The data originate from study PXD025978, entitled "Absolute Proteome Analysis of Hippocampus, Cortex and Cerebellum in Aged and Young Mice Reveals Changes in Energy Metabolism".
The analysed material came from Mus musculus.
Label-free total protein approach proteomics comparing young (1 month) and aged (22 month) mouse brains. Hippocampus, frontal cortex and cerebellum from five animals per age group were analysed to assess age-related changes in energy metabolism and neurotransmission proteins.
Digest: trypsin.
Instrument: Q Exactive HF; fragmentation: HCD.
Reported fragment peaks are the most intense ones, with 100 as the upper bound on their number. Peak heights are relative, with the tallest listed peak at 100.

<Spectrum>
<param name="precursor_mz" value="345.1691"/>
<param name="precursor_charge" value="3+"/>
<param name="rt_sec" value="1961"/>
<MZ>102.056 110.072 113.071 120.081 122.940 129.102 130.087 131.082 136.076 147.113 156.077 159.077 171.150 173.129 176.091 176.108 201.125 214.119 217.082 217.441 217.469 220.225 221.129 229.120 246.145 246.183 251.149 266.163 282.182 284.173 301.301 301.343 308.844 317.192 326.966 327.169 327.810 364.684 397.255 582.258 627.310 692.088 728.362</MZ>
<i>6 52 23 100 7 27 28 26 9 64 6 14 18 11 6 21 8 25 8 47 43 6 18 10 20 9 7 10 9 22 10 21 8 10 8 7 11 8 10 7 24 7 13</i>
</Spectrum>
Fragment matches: imm H 110.07, imm F 120.08, y1-H2O 129.10, y1-NH3 130.09, a2 131.08, y1 147.11, b2 159.08, internal DL-CO 201.13, internal TD 217.08, internal DL 229.12, internal LH 251.15, y2-H2O 266.16, y2 284.17, y6^2 364.68, y3 397.26, y5 627.31, y6 728.36
Possible identities:
1. GTFTDDLHK, 99%
Modifications: none; Monoisotopic mass: 1032.4876 Da; Mass error: -2.1 ppm; Cleavages seen: 6 of 8; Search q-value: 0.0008